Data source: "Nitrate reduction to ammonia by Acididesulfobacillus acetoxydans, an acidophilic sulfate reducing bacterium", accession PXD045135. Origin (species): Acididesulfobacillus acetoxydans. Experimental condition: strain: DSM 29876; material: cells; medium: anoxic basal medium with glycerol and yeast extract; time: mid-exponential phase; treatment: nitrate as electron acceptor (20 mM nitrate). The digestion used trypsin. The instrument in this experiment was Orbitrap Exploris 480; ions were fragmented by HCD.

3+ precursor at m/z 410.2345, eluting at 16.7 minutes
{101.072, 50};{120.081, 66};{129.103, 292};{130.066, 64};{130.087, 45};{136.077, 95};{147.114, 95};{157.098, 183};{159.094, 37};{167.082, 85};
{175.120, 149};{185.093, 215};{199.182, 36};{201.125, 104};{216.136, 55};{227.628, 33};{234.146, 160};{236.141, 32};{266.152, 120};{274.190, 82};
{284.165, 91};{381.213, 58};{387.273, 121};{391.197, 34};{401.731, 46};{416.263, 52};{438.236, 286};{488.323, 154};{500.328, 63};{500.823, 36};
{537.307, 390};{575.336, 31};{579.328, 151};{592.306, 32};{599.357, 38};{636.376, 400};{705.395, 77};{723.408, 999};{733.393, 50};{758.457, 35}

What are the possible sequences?
KSPWNQTLVR (confidence 99%)

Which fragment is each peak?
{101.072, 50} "imm(Q)";{120.081, 66} "unassigned";{129.103, 292} "unassigned";{130.066, 64} "unassigned";{130.087, 45} "unassigned";{136.077, 95} "unassigned";{147.114, 95} "unassigned";{157.098, 183} "b_3^2+";{159.094, 37} "imm(W)";{167.082, 85} "unassigned";
{175.120, 149} "y_1";{185.093, 215} "unassigned";{199.182, 36} "unassigned";{201.125, 104} "unassigned";{216.136, 55} "b_2";{227.628, 33} "unassigned";{234.146, 160} "unassigned";{236.141, 32} "unassigned";{266.152, 120} "unassigned";{274.190, 82} "y_2";
{284.165, 91} "unassigned";{381.213, 58} "unassigned";{387.273, 121} "y_3";{391.197, 34} "unassigned";{401.731, 46} "unassigned";{416.263, 52} "unassigned";{438.236, 286} "unassigned";{488.323, 154} "y_4";{500.328, 63} "unassigned";{500.823, 36} "unassigned";
{537.307, 390} "unassigned";{575.336, 31} "unassigned";{579.328, 151} "unassigned";{592.306, 32} "unassigned";{599.357, 38} "y_5-17";{636.376, 400} "unassigned";{705.395, 77} "unassigned";{723.408, 999} "unassigned";{733.393, 50} "unassigned";{758.457, 35} "unassigned"